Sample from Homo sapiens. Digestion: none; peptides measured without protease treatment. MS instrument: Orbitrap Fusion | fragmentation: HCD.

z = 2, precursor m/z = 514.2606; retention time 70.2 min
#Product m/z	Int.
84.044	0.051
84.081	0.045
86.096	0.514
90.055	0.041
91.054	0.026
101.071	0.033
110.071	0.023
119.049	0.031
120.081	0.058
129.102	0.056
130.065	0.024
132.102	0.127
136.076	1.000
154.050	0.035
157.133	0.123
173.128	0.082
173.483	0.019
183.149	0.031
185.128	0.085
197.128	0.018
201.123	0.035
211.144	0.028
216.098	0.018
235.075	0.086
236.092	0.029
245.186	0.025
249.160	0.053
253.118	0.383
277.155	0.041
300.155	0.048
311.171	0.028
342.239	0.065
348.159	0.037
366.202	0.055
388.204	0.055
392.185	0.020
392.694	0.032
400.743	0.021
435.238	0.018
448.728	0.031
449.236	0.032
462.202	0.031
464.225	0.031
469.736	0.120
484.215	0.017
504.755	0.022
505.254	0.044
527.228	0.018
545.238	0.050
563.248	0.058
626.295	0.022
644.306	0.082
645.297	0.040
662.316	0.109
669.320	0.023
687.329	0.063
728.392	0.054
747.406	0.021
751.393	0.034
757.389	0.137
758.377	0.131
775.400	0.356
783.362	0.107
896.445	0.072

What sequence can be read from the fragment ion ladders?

The precursor m/z of 514.2606 at charge 2+ translates to a neutral mass of 1026.507 Da.

y ions, from the C-terminus, starting at water plus a proton (19.018):
y1 90.055: +71.037 = A
y2 253.118: +163.063 = Y
y3 366.202: +113.084 = L/I
Taking the last y ion from MH+ leaves 661.31 = residues left unassigned

b fragments, read from the N-terminus, starting with one proton (1.007):
b2 235.075: +234.068 = possibly C + M, or M(+15.99) + S
b3 348.159: +113.084 = L/I
b4 462.202: +114.043 = N
b5 563.248: +101.046 = T
b6 662.316: +99.068 = V
b7 775.400: +113.084 = L/I
From the last b ion up to MH+ less water: 234.10 = possibly A + Y, or F + S, or H + P

Reading, N- to C-terminus: {234.068}LNTVLYA (unresolved stretches are given as masses). Any L could be I.

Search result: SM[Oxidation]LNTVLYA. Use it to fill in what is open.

- SM[Oxidation]: calculated 234.067, observed 234.068
Whole peptide: calculated 1026.506 Da, measured 1026.507.

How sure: 0.99
Peak assignments: 86.096 is imm L/I | 90.055 is y1 | 136.076 is imm Y | 173.128 is internal TV-CO | 201.123 is internal TV | 216.098 is internal NT | 235.075 is b2 | 249.160 is internal LY-CO | 253.118 is y2 | 277.155 is internal LY | 348.159 is b3 | 366.202 is y3 | 462.202 is b4 | 505.254 is parent-H2O^2+ | 545.238 is b5-H2O | 563.248 is b5 | 644.306 is b6-H2O | 645.297 is b6-NH3 | 662.316 is b6 | 747.406 is a7 | 757.389 is b7-H2O | 758.377 is b7-NH3 | 775.400 is b7